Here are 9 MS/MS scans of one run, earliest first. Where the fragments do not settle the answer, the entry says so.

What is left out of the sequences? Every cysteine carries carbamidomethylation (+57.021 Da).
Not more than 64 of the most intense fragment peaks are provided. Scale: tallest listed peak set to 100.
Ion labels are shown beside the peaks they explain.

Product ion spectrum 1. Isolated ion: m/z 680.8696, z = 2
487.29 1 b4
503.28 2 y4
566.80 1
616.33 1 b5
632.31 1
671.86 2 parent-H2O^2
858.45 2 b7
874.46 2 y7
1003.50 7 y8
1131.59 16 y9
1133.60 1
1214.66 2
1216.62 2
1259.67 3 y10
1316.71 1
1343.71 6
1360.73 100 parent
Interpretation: TKKEELENLEK, 99%
Error: +0.1 ppm

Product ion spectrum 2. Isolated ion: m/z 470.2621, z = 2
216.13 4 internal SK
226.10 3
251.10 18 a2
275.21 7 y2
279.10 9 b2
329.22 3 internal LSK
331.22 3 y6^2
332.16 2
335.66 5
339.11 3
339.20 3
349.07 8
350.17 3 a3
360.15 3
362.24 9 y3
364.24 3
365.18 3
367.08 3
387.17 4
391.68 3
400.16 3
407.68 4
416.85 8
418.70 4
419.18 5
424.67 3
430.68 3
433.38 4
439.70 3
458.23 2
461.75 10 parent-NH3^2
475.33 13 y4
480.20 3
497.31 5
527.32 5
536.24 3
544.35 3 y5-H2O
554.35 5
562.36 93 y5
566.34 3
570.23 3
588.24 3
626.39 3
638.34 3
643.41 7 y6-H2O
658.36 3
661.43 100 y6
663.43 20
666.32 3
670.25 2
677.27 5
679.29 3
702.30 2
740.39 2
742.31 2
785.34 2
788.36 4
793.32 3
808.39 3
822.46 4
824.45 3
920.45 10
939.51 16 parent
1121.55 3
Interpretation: DYVSLSKK, 99%
Error: +2.5 ppm
Source protein: Hypothetical lipoprotein (Fjoh_1393, A5FK44)
Position in protein: 70-77

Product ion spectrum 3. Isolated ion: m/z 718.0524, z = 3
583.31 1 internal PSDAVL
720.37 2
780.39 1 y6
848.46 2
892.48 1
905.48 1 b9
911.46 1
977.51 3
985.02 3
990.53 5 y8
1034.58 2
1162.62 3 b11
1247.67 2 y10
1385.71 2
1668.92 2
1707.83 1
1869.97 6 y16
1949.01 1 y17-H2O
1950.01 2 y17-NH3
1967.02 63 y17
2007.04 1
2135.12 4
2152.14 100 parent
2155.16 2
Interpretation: GKPSDAVLHKEPLNYENIK, 90%
Error: +1.4 ppm

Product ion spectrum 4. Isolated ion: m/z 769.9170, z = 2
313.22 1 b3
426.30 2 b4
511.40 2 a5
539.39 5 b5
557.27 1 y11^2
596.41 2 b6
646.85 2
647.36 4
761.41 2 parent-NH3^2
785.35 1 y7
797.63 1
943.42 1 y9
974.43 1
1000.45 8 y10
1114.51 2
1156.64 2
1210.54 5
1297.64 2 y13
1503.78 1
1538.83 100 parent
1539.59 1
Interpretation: KIALIGGTGYTGEMK, 90%
Error: +1.3 ppm
Source protein: Phosphoenolpyruvate carboxykinase (ATP) (pckA, A5FK68)
Position in protein: 186-200

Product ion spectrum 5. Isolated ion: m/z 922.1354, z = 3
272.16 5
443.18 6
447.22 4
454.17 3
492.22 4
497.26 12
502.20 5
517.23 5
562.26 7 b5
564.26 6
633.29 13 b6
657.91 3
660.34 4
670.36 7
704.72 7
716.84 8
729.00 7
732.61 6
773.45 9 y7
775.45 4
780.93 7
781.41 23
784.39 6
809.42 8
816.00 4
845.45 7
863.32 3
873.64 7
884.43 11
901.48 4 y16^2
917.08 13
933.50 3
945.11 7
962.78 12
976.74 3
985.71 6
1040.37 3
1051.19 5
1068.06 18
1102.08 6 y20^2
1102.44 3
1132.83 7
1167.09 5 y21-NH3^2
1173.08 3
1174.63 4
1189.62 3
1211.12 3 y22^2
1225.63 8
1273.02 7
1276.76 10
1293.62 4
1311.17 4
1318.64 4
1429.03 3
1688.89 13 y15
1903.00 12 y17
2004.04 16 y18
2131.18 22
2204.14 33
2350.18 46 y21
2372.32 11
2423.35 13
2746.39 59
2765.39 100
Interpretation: IDDAFAQTTIQGDRYPAQIQQTVGK, 60%; alternatively IDDAFAQTTIQGDRYPAQLQQTVGK, 30%
The I/L forms fit the peaks equally well.

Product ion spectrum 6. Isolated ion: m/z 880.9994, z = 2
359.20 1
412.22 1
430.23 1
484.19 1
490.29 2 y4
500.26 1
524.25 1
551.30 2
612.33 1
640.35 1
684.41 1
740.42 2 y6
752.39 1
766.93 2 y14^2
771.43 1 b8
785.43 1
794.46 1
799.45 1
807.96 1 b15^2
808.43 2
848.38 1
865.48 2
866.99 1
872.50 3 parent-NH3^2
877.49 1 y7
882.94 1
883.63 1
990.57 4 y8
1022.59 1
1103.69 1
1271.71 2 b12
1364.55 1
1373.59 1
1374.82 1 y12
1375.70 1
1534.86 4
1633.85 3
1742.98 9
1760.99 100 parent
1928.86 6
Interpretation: EVGTASLLLHHLLTEK, 90%
Error: +0.6 ppm
Source protein: Iron complex outermembrane recepter protein (SAMN05444388_10372, A0A1M5KGD8)
Position in protein: 387-402

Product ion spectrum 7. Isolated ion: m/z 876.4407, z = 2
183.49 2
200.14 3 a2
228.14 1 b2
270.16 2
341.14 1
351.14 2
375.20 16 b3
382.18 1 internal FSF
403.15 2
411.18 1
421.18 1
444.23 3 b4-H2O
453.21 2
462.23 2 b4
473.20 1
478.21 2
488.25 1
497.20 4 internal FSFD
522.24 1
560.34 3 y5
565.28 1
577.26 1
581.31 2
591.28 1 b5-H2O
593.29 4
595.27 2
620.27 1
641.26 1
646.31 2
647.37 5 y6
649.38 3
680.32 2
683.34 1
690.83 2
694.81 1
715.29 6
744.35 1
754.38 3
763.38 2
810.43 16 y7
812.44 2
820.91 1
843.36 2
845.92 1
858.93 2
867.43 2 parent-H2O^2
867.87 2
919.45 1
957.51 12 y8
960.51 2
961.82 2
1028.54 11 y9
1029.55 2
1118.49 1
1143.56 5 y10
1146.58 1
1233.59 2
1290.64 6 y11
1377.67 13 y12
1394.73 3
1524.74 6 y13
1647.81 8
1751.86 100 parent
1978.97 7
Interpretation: NLFSFDAFYSGDKLK, 99%
Error: +5.8 ppm
Source protein: TonB-dependent Receptor Plug Domain (SAMN05444388_101216, A0A1M5G1Z3)
Position in protein: 307-321

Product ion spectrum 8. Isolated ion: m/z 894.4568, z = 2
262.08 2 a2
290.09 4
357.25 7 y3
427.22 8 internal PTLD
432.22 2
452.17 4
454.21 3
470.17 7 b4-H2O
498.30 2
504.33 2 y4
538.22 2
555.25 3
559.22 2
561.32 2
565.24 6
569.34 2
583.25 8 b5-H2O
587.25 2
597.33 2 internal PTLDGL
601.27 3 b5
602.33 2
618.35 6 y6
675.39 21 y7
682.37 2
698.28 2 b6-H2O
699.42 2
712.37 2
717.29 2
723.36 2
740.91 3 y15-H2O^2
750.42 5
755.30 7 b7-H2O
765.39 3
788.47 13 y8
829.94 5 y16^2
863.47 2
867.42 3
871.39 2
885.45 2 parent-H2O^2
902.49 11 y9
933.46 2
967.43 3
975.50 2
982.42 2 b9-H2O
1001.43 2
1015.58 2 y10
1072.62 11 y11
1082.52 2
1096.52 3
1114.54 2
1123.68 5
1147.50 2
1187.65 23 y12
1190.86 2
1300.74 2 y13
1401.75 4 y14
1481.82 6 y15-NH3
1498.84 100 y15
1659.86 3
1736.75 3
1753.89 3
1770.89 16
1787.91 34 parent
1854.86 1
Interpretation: ECPTLDGLNIGGGFPIK, 99%
Error: +3.7 ppm

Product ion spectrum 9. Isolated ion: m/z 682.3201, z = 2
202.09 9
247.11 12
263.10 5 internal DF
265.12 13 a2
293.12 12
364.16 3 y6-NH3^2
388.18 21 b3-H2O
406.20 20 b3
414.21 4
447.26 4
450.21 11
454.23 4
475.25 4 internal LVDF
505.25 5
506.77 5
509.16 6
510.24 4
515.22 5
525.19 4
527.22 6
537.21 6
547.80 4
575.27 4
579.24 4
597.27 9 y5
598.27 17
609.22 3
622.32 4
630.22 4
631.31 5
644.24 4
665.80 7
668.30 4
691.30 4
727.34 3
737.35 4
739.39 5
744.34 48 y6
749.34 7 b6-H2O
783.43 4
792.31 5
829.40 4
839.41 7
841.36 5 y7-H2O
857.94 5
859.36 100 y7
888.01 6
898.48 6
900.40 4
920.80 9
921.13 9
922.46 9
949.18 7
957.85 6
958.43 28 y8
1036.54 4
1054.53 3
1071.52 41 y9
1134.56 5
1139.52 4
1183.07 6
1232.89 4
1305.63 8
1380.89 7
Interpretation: EYLVDFFDMGK, 99%
Error: +6.6 ppm
Source protein: DNA 3'-5' helicase (SAMN05444388_11650, A0A1M5V8W7)
Position in protein: 691-701

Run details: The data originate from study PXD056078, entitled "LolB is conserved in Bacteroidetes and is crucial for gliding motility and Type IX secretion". Organism(s): Flavobacterium johnsoniae. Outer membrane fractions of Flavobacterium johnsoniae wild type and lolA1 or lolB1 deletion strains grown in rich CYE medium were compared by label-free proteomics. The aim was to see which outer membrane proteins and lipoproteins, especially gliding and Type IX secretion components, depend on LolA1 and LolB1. The digestion used trypsin. Data acquired on timsTOF Pro.